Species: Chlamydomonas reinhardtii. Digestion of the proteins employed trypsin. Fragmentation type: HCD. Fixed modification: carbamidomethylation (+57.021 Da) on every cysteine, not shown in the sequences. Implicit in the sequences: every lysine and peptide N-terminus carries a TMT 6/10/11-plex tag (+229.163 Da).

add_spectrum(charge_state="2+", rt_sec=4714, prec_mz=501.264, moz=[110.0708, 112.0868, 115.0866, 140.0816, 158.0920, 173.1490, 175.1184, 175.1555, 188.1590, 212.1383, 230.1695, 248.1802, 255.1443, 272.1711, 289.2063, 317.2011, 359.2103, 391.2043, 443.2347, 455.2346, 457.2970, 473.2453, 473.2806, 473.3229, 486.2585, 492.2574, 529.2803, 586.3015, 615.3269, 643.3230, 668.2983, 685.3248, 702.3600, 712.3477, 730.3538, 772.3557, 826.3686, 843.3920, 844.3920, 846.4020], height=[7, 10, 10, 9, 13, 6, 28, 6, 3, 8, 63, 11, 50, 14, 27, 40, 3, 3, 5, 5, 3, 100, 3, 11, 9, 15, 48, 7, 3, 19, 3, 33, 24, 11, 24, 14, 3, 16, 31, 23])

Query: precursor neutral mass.
Mass (neutral) 1000.513 Da, computed as (m/z − 1.00728) × 2.

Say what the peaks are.
175.1184 y1, 272.1711 y2, 473.2453 y5, 685.3248 y7, 317.2011 b1, 529.2803 b3, 586.3015 b4, 643.3230 b5, 730.3538 b6, 158.0920 y1-NH3, 255.1443 y2-NH3, 455.2346 y5-H2O, 668.2983 y7-NH3, 712.3477 b6-H2O, 289.2063 a1, 615.3269 a5, 702.3600 a6, 492.2574 precursor-H2O^2+, 112.0868 imm R-NH3, 230.1695 intact tag

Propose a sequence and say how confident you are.
- SPDGGSPR (confidence 99%)

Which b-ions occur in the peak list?
b1, b3, b4, b5 and b6.

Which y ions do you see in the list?
y1, y2, y5 and y7.